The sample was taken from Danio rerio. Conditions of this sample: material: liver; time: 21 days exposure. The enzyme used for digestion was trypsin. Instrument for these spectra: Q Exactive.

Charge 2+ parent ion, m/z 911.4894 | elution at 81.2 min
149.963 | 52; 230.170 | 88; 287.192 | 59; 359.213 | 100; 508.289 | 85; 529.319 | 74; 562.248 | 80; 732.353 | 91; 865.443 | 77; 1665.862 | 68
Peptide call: [TMT6plex]-EIGLLSDEVELYGR
Assignment confidence: 0.90
Modifications: a TMT 6/10/11-plex tag on the N-terminus | Formula: C78[13C]4H133N18[15N]O27 | Theoretical neutral mass: 1820.9723 Da | Error: -4.4 ppm | Backbone bonds with an ion: 4 of 13 | Source protein: C-1-tetrahydrofolate synthase, cytoplasmic (mthfd1b, Q7ZVV5) | Protein's organism: Danio rerio
Assignments: 230.170 (whole tag) | 359.213 (b1) | 508.289 (y4) | 529.319 (b3) | 865.443 (y7)